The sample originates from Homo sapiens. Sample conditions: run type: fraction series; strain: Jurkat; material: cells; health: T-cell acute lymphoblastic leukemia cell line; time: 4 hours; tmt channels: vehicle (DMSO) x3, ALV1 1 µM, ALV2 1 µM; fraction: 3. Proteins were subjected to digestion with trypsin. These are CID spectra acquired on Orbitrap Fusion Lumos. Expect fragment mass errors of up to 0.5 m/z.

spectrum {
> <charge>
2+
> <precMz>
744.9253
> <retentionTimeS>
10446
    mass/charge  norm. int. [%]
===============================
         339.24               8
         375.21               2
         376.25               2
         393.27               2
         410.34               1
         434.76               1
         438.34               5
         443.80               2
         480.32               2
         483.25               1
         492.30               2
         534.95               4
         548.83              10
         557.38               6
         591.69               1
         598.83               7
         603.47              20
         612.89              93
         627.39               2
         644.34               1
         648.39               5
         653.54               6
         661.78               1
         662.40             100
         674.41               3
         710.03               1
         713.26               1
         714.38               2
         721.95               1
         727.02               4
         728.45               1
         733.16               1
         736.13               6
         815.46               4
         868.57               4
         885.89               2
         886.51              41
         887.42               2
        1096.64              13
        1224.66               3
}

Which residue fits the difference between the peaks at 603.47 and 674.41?
Between the peaks lies a gap of 70.94, matching alanine (A), for which the residue mass is 71.04.

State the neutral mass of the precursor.
Computed: 1487.836 Da. Method: (m/z − 1.00728) × 2.

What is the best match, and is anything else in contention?
1. [+229.1629]-IHFSTAPIQVF (0.99)

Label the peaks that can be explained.
393.27 (y3) | 603.47 (y5) | 674.41 (y6) | 480.32 (b2) | 627.39 (b3) | 714.38 (b4) | 815.46 (b5) | 886.51 (b6) | 443.80 (b6 2+) | 1096.64 (b8) | 548.83 (b8 2+) | 1224.66 (b9) | 612.89 (b9 2+) | 662.40 (b10 2+) | 375.21 (y3-H2O) | 376.25 (y3-NH3) | 868.57 (b6-H2O) | 736.13 (precursor-H2O 2+) | 887.42 (b6 isotope)

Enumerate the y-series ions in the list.
y3, y5 and y6.

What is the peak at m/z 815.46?
The peak at m/z 815.46 is assigned to b5, which represents the first 5 residues (IHFST), charge 1+.

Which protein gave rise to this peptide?
Neurabin-2 (PPP1R9B, Q96SB3), residues 449 to 459.

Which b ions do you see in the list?
b2, b3, b4, b5, b6, b8, b9 and b10.